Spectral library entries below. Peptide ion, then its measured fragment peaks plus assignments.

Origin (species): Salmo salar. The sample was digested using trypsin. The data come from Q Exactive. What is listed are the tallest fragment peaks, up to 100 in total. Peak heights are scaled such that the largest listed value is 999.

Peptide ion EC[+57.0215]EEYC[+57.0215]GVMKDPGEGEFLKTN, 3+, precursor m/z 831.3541
Peak: 176.107 / 106,
Peak: 181.061 / 119,
Peak: 210.025 / 999,
Peak: 221.128 / 135,
Peak: 234.108 / 214 = y2+,
Peak: 244.075 / 269,
Peak: 259.092 / 287,
Peak: 272.070 / 602 = b2-H2O+,
Peak: 284.124 / 136 = internal PGE,
Peak: 290.081 / 192 = b2+,
Peak: 310.103 / 188,
Peak: 317.127 / 185 = internal C[+57.0215]GV,
Peak: 334.140 / 166 = internal GEF,
Peak: 362.203 / 336 = y3+,
Peak: 372.226 / 47,
Peak: 375.170 / 135 = internal MKD,
Peak: 381.124 / 51 = internal YC[+57.0215]G,
Peak: 401.111 / 393 = b3-H2O+,
Peak: 419.123 / 108 = b3+,
Peak: 444.246 / 578,
Peak: 447.224 / 47 = internal GEFL,
Peak: 452.193 / 46,
Peak: 470.187 / 107 = internal PGEGE,
Peak: 475.286 / 51 = y4+,
Peak: 512.145 / 44,
Peak: 515.285 / 196,
Peak: 522.229 / 45,
Peak: 530.154 / 403 = b4-H2O+,
Peak: 546.271 / 88 = y10++,
Peak: 551.219 / 27,
Peak: 558.363 / 90,
Peak: 607.288 / 128,
Peak: 617.253 / 36 = internal PGEGEF,
Peak: 622.353 / 114 = y5+,
Peak: 628.369 / 98,
Peak: 636.303 / 33,
Peak: 675.205 / 36,
Peak: 691.292 / 122,
Peak: 702.354 / 62,
Peak: 713.323 / 42,
Peak: 720.371 / 122,
Peak: 721.421 / 149,
Peak: 730.340 / 117,
Peak: 748.402 / 26,
Peak: 776.949 / 327,
Peak: 777.450 / 410,
Peak: 808.417 / 146 = y7+,
Peak: 811.405 / 38 = y15++,
Peak: 845.367 / 104,
Peak: 852.462 / 50,
Peak: 854.352 / 122,
Peak: 858.432 / 146,
Peak: 906.452 / 88,
Peak: 923.459 / 102,
Peak: 966.503 / 132,
Peak: 973.455 / 121,
Peak: 983.396 / 105,
Peak: 1007.026 / 344,
Peak: 1021.477 / 148,
Peak: 1073.529 / 87 = y10-H2O+,
Peak: 1074.514 / 140 = y10-NH3+,
Peak: 1081.658 / 48,
Peak: 1091.540 / 415 = y10+,
Peak: 1109.635 / 97,
Peak: 1206.566 / 81 = y11+,
Peak: 1221.664 / 219,
Peak: 1232.583 / 35,
Peak: 1248.562 / 40,
Peak: 1334.649 / 35 = y12+,
Peak: 1338.659 / 37,
Peak: 1383.499 / 121 = b11-H2O+,
Peak: 1401.492 / 43 = b11+,
Peak: 1421.681 / 35,
Peak: 1541.817 / 40,
Peak: 1568.813 / 139,
Peak: 1569.823 / 153,
Peak: 1584.708 / 38
ID confidence: secure

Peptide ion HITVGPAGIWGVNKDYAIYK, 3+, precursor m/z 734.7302
Peak: 159.091 / 423 = immonium W,
Peak: 178.134 / 193,
Peak: 187.144 / 114 = internal IT-CO,
Peak: 210.025 / 321,
Peak: 215.139 / 109 = internal IT,
Peak: 223.155 / 999 = a2+,
Peak: 226.118 / 140 = internal GPA,
Peak: 237.061 / 131,
Peak: 251.150 / 601 = b2+,
Peak: 287.099 / 80,
Peak: 290.161 / 128,
Peak: 303.176 / 108 = b6++,
Peak: 310.176 / 431 = y2+,
Peak: 338.692 / 78 = b7++,
Peak: 350.135 / 87 = internal DYA,
Peak: 352.198 / 94 = b3+,
Peak: 367.205 / 51 = b8++,
Peak: 368.232 / 127,
Peak: 396.222 / 61,
Peak: 399.212 / 27,
Peak: 423.260 / 80 = y3+,
Peak: 433.255 / 72 = b4-H2O+,
Peak: 451.265 / 91 = b4+,
Peak: 463.218 / 23 = internal DYAI,
Peak: 465.248 / 116,
Peak: 494.297 / 65 = y4+,
Peak: 508.288 / 183 = b5+,
Peak: 514.264 / 30,
Peak: 578.328 / 58,
Peak: 582.302 / 64 = internal PAGIWG,
Peak: 585.295 / 80,
Peak: 591.311 / 59,
Peak: 592.274 / 69,
Peak: 612.867 / 172,
Peak: 613.373 / 175,
Peak: 657.358 / 156 = y5+,
Peak: 678.850 / 84 = y11++,
Peak: 686.334 / 126,
Peak: 705.355 / 108,
Peak: 715.389 / 128 = b8-H2O+,
Peak: 748.360 / 58,
Peak: 757.372 / 192,
Peak: 772.382 / 131 = y6+,
Peak: 773.410 / 203 = b15++,
Peak: 818.484 / 87 = a9+,
Peak: 846.482 / 265 = b9+,
Peak: 861.451 / 142,
Peak: 876.953 / 133,
Peak: 901.503 / 169,
Peak: 934.449 / 76,
Peak: 943.450 / 266,
Peak: 976.510 / 118 = y18++,
Peak: 1014.538 / 162 = y8+,
Peak: 1032.566 / 62 = b10+,
Peak: 1044.650 / 59,
Peak: 1047.537 / 110,
Peak: 1056.542 / 172,
Peak: 1113.593 / 34 = y9+,
Peak: 1114.603 / 76,
Peak: 1170.606 / 224 = y10+,
Peak: 1175.636 / 29,
Peak: 1195.573 / 28,
Peak: 1217.614 / 21,
Peak: 1224.729 / 65,
Peak: 1272.623 / 26,
Peak: 1295.661 / 25,
Peak: 1302.678 / 22 = b13+,
Peak: 1339.656 / 21 = y11-NH3+,
Peak: 1356.698 / 252 = y11+,
Peak: 1442.732 / 22,
Peak: 1526.794 / 27 = y13+,
Peak: 1527.795 / 32 = b15-H2O+,
Peak: 1530.780 / 21
ID confidence: secure

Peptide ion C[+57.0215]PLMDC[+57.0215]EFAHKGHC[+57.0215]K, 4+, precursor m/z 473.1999
Peak: 169.132 / 35,
Peak: 175.118 / 38,
Peak: 183.149 / 80,
Peak: 185.164 / 125,
Peak: 195.087 / 82 = internal GH,
Peak: 209.103 / 137 = internal AH,
Peak: 213.069 / 65,
Peak: 241.063 / 66,
Peak: 242.149 / 72,
Peak: 249.122 / 33,
Peak: 258.090 / 76 = b2+,
Peak: 266.160 / 79 = internal HK,
Peak: 272.105 / 26,
Peak: 276.063 / 60 = internal DC[+57.0215],
Peak: 289.132 / 42 = y2-H2O+,
Peak: 290.113 / 61 = y2-NH3+,
Peak: 307.143 / 269 = y2+,
Peak: 323.182 / 25 = internal HKG,
Peak: 326.153 / 70,
Peak: 353.164 / 68 = b3-H2O+,
Peak: 356.170 / 83 = internal FAH,
Peak: 360.159 / 24 = internal LMD,
Peak: 371.173 / 999 = b3+,
Peak: 374.687 / 34,
Peak: 383.691 / 239 = y6++,
Peak: 419.209 / 130 = y7++,
Peak: 439.204 / 41,
Peak: 444.201 / 104 = y3+,
Peak: 457.212 / 104 = internal PLMD,
Peak: 467.197 / 30,
Peak: 480.191 / 32,
Peak: 483.212 / 73 = y4-H2O+,
Peak: 492.744 / 199 = y8++,
Peak: 501.221 / 345 = y4+,
Peak: 504.270 / 32,
Peak: 505.236 / 100,
Peak: 548.264 / 159 = y9-H2O++,
Peak: 557.267 / 62 = y9++,
Peak: 604.301 / 85,
Peak: 611.307 / 41,
Peak: 617.240 / 223 = b5+,
Peak: 629.318 / 261 = y5+,
Peak: 634.267 / 109,
Peak: 637.280 / 72 = y10++,
Peak: 638.284 / 88,
Peak: 675.280 / 36,
Peak: 703.359 / 150,
Peak: 733.340 / 180,
Peak: 748.366 / 23,
Peak: 766.372 / 168 = y6+,
Peak: 814.389 / 37,
Peak: 837.413 / 78 = y7+,
Peak: 856.376 / 24 = y14-H2O++,
Peak: 923.474 / 24,
Peak: 986.494 / 27
ID confidence: probable

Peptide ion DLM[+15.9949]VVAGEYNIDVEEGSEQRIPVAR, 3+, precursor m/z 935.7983
Peak: 175.119 / 126 = y1+,
Peak: 201.123 / 70 = a2+,
Peak: 204.086 / 54,
Peak: 210.025 / 360,
Peak: 213.159 / 65,
Peak: 219.116 / 135 = internal M[+15.9949]V-CO,
Peak: 229.119 / 64 = b2+,
Peak: 247.111 / 121 = internal M[+15.9949]V,
Peak: 262.085 / 194,
Peak: 292.079 / 45,
Peak: 310.091 / 221,
Peak: 343.199 / 60,
Peak: 346.179 / 59 = internal M[+15.9949]VV,
Peak: 367.235 / 119,
Peak: 376.154 / 770 = b3+,
Peak: 385.247 / 55,
Peak: 411.138 / 111,
Peak: 418.119 / 47,
Peak: 438.271 / 45,
Peak: 442.275 / 134 = y4+,
Peak: 447.226 / 41 = a4+,
Peak: 466.304 / 44,
Peak: 475.223 / 263 = b4+,
Peak: 537.339 / 53,
Peak: 543.272 / 37,
Peak: 555.355 / 60 = y5+,
Peak: 574.289 / 35 = b5+,
Peak: 582.320 / 34,
Peak: 588.786 / 31,
Peak: 621.339 / 102 = y11++,
Peak: 672.189 / 36,
Peak: 677.203 / 256,
Peak: 697.434 / 67,
Peak: 735.390 / 735 = y13++,
Peak: 774.416 / 50,
Peak: 784.390 / 48 = y14-NH3++,
Peak: 792.899 / 52 = y14++,
Peak: 808.243 / 66,
Peak: 823.496 / 37,
Peak: 839.519 / 56 = y7+,
Peak: 849.448 / 43 = y15++,
Peak: 850.937 / 69,
Peak: 869.405 / 46,
Peak: 903.514 / 212,
Peak: 906.466 / 107 = y16++,
Peak: 907.481 / 139,
Peak: 918.784 / 39,
Peak: 964.520 / 39,
Peak: 978.349 / 63,
Peak: 987.999 / 284 = y17++,
Peak: 1053.020 / 65,
Peak: 1081.034 / 595 = y19++,
Peak: 1095.591 / 112 = y10-NH3+,
Peak: 1116.550 / 999 = y20++,
Peak: 1166.082 / 507 = y21++,
Peak: 1193.614 / 45,
Peak: 1216.125 / 242,
Peak: 1220.613 / 48,
Peak: 1224.659 / 60,
Peak: 1317.443 / 118,
Peak: 1366.746 / 115,
Peak: 1436.733 / 47
ID confidence: secure

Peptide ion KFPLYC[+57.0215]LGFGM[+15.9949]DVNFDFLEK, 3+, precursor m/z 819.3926
Peak: 159.092 / 221,
Peak: 183.149 / 328,
Peak: 187.144 / 189,
Peak: 200.103 / 194,
Peak: 201.124 / 206,
Peak: 210.025 / 332,
Peak: 235.106 / 375,
Peak: 258.144 / 283 = y2-H2O+,
Peak: 262.118 / 224 = internal GFG,
Peak: 263.102 / 603,
Peak: 298.211 / 68,
Peak: 320.091 / 232 = internal GM[+15.9949]D,
Peak: 331.142 / 271 = internal C[+57.0215]LG,
Peak: 339.167 / 64,
Peak: 358.211 / 111 = internal FPL,
Peak: 373.206 / 243,
Peak: 374.207 / 382 = internal PLY,
Peak: 377.144 / 97 = internal NFD,
Peak: 389.240 / 314 = y3+,
Peak: 405.143 / 184,
Peak: 459.196 / 60,
Peak: 486.308 / 70 = b4+,
Peak: 491.247 / 221,
Peak: 506.242 / 103,
Peak: 521.278 / 61 = internal FPLY,
Peak: 524.200 / 67,
Peak: 534.240 / 230 = internal PLYC[+57.0215],
Peak: 536.309 / 497 = y4+,
Peak: 553.293 / 70,
Peak: 578.292 / 64,
Peak: 590.315 / 296,
Peak: 613.275 / 58,
Peak: 621.379 / 152 = a5+,
Peak: 637.295 / 92 = y10++,
Peak: 647.325 / 77 = internal PLYC[+57.0215]L,
Peak: 649.366 / 98 = b5+,
Peak: 651.333 / 255 = y5+,
Peak: 676.341 / 69,
Peak: 689.364 / 78,
Peak: 753.380 / 56,
Peak: 790.432 / 174,
Peak: 791.426 / 242,
Peak: 798.405 / 431 = y6+,
Peak: 809.398 / 97 = b6+,
Peak: 851.411 / 111,
Peak: 901.465 / 180,
Peak: 912.446 / 999 = y7+,
Peak: 922.482 / 97 = b7+,
Peak: 949.454 / 112,
Peak: 950.444 / 136,
Peak: 979.499 / 238 = b8+,
Peak: 1011.513 / 246 = y8+,
Peak: 1029.511 / 72,
Peak: 1065.536 / 221,
Peak: 1126.547 / 464 = y9+,
Peak: 1183.583 / 232 = b10+,
Peak: 1266.613 / 236,
Peak: 1534.641 / 68
ID confidence: secure